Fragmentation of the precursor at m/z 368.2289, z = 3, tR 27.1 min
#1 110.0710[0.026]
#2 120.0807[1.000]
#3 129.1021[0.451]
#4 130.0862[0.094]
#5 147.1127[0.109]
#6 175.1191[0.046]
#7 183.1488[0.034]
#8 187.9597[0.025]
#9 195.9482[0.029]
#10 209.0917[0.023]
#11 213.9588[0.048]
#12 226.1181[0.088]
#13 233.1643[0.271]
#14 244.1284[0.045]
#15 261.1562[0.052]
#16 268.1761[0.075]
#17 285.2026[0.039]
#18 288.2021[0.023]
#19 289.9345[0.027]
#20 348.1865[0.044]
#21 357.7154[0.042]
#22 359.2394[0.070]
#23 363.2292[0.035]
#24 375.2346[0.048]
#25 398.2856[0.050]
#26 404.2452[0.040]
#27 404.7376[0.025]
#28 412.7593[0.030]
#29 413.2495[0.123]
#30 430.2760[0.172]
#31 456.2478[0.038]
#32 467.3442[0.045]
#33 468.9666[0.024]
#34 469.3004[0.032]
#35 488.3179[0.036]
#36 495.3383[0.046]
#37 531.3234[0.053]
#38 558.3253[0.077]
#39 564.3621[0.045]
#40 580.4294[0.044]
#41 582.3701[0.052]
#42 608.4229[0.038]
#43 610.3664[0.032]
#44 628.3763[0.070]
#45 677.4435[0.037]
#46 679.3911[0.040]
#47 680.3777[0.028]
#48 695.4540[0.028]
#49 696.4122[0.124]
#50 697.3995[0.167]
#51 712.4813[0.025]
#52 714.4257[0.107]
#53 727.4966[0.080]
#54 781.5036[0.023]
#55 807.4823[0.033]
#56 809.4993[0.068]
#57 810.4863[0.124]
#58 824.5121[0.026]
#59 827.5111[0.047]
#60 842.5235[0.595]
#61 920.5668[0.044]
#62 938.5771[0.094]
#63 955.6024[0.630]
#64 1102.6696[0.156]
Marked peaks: 147.1127: y1; 348.1865: y3; 558.3253: y5; 714.4257: y6; 357.7154: y6^2+; 955.6024: y8; 261.1562: b2; 842.5235: b7; 129.1021: y1-H2O; 130.0862: y1-NH3; 244.1284: y2-NH3; 696.4122: y6-H2O; 697.3995: y6-NH3; 938.5771: y8-NH3; 469.3004: y8-H2O^2+; 824.5121: b7-H2O; 412.7593: b7-H2O^2+; 413.2495: b7-NH3^2+; 233.1643: a2; 1102.6696: prec; 285.2026: internal KR; 398.2856: internal LKR; 495.3383: internal LKRP; 120.0807: immonium F
Best candidate: FLKRPISNK, probability 99%
Modified residues: none; Calculated monoisotopic mass: 1101.6659 Da; Error: -0.9 ppm; Explained intensity: 70%; Backbone bonds with an ion: 7 of 8; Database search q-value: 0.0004; Protein match: Box C/D snoRNA protein 1 (ZNHIT6, Q9NWK9); Protein's organism: Homo sapiens; Residues whose order the peaks leave open: P5-I6

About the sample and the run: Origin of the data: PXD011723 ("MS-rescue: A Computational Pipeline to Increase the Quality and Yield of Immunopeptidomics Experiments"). Sample origin: Homo sapiens. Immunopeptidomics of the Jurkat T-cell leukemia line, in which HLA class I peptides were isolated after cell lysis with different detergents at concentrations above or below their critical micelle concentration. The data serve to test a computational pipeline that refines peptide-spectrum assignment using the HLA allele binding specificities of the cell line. Digestion protocol: none (no protease). The mass spectrometer was Orbitrap Fusion Lumos.